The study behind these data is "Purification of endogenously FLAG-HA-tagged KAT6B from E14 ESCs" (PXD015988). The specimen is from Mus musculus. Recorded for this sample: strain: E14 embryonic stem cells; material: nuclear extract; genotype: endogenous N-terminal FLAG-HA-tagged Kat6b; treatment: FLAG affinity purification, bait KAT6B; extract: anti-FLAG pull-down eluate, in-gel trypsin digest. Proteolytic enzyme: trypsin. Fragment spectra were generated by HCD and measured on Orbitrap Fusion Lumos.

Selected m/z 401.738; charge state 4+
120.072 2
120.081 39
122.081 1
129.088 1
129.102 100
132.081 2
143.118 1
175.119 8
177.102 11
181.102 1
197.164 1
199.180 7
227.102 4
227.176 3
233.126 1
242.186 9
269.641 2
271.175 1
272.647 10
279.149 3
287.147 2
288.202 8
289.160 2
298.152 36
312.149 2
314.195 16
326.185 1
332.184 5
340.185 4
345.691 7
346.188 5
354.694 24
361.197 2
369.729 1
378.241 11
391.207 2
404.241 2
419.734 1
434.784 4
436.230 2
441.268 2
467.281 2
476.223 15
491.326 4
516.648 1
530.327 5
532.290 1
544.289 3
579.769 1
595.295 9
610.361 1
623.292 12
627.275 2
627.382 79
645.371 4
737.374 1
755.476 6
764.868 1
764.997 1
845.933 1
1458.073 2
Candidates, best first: {"GFRDFLLKPELLR": 0.99}
Molecular formula: C76H122N20O18
Monoisotopic mass: 1602.9246 Da
Share of listed intensity explained: 53%
Order taken from the database: G1-F2, E10-L11
Labelled peaks: y_1 at 175.119 | y_2 at 288.202 | y_4 at 530.327 | y_5 at 627.382 | y_5++ at 314.195 | y_6 at 755.476 | y_6++ at 378.241 | y_7++ at 434.784 | y_8++ at 491.326 | y_11+++ at 467.281 | b_3 at 361.197 | b_3++ at 181.102 | b_4 at 476.223 | b_5 at 623.292 | b_5++ at 312.149 | y_2-NH3 at 271.175 | y_5-NH3 at 610.361 | y_6-NH3++ at 369.729 | a_2 at 177.102 | a_5 at 595.295 | int LL-CO at 199.180 | int PE at 227.102 | int LL at 227.176 | int LK at 242.186 | int PEL at 340.185 | int RDFL at 532.290 | immonium F at 120.081